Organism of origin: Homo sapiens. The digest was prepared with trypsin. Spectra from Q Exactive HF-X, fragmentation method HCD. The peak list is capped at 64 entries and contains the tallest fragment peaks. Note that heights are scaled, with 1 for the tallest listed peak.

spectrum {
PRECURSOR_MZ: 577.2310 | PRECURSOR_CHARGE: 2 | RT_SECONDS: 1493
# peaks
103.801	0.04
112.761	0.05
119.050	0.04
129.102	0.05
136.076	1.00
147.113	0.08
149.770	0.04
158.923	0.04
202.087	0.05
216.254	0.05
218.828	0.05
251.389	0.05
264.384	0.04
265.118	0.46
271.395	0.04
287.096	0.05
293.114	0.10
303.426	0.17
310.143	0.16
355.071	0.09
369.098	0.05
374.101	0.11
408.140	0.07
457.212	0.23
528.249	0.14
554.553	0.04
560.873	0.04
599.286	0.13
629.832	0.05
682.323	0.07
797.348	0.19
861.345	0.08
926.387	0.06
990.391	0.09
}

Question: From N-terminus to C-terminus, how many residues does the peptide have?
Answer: The peptide is 9 residues long.

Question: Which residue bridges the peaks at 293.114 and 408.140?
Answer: Between the peaks lies a gap of 115.026, matching aspartate (D), for which the residue mass is 115.027.

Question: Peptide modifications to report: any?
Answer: Yes; oxidation on M4 and dioxidation on M8.

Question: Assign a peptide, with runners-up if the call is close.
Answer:
  YEDM[Oxidation]AAFM[Dioxidation]K (high, 90%)

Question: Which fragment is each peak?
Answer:
147.113 y1
310.143 y2
457.212 y3
528.249 y4
599.286 y5
861.345 y7
990.391 y8
293.114 b2
408.140 b3
129.102 y1-18
682.323 y6-64
797.348 y7-64
926.387 y8-64
265.118 a2
136.076 Y immonium